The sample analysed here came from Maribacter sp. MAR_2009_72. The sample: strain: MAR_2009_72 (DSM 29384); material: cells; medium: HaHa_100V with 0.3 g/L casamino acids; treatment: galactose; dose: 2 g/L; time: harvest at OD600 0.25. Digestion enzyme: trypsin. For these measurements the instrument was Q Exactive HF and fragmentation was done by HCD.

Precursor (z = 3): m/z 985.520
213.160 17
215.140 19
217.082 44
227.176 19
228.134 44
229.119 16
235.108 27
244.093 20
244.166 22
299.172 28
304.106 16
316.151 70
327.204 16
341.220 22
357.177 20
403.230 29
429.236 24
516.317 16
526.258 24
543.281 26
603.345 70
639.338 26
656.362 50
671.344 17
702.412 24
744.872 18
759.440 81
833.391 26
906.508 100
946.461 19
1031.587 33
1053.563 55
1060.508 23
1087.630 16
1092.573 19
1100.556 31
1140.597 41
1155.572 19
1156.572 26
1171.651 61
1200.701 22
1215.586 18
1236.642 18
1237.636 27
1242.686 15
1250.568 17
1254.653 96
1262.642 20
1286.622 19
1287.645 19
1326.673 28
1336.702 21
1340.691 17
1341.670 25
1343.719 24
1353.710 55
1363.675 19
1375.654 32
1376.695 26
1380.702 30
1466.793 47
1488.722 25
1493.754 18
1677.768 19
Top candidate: SEVLNLFQDSQNILVNSFFGVSLNAAK
Confidence in the match: highly likely
Modified residues: none
Calculated monoisotopic mass: 2953.5185 Da
Bond coverage: 17 of 26
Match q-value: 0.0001
Observed mass: 2953.538 Da
Peak annotations: [(906.508, "y(9)"), (1254.653, "y(12)"), (759.440, "y(8)"), (603.345, "y(6)"), (316.151, "b(3)"), (1053.563, "y(10)"), (1353.710, "y(13)"), (656.362, "b(6)"), (1466.793, "y(14)"), (228.134, "internal-LN"), (217.082, "b(2)"), (1140.597, "y(11)"), (1375.654, "b(12)"), (403.230, "y(4)"), (299.172, "internal-LNA"), (1237.636, "y(12)-NH3"), (235.108, "internal-SF"), (543.281, "b(5)"), (639.338, "b(6)-NH3"), (1488.722, "b(13)"), (429.236, "b(4)"), (702.412, "y(7)"), (526.258, "b(5)-NH3"), (341.220, "internal-LNL"), (1336.702, "y(13)-NH3"), (244.093, "internal-QD"), (227.176, "internal-IL"), (1236.642, "y(12)-H2O"), (213.160, "internal-VL"), (327.204, "internal-VLN"), (516.317, "y(5)"), (229.119, "internal-EV")]